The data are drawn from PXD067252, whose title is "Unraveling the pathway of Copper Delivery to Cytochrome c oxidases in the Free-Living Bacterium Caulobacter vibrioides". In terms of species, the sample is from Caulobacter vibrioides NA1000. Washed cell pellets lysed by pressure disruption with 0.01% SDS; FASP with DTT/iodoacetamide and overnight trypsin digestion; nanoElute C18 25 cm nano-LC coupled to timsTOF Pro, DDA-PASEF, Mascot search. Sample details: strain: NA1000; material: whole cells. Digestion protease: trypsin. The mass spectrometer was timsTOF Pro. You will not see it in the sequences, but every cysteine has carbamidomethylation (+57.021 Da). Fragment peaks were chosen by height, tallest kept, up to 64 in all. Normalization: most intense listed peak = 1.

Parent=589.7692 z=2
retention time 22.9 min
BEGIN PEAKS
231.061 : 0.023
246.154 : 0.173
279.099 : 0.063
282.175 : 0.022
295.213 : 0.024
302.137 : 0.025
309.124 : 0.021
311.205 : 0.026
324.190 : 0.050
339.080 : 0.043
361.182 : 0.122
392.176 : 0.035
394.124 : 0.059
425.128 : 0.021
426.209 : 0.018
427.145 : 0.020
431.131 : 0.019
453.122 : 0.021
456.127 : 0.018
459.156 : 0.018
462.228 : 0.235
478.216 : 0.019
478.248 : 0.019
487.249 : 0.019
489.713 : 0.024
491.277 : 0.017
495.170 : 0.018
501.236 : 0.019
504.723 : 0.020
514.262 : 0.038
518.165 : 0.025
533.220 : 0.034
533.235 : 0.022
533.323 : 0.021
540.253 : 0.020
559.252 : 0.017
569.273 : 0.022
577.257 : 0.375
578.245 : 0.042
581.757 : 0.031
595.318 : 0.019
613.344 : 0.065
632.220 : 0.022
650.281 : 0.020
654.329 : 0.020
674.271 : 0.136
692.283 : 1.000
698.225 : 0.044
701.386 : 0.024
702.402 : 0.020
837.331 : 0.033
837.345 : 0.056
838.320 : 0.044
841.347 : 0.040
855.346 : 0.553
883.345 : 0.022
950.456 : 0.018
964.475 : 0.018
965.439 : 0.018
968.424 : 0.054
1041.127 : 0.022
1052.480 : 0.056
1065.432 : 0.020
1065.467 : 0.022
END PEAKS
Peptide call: [Glu->pyro-Glu]-EVLYDDTDAR
Est. probability: 0.75
Alternatives: none found
Assignments: 692.283 y_6 | 855.346 y_7 | 577.257 y_5 | 462.228 y_4 | 246.154 y_2 | 674.271 y_6-H2O | 361.182 y_3 | 279.099 internal YD | 394.124 internal YDD | 968.424 y_8 | 324.190 b_3 | 838.320 y_7-NH3 | 837.331 y_7-H2O | 231.061 internal DD | 487.249 b_4 | 495.170 internal YDDT | 559.252 y_5-H2O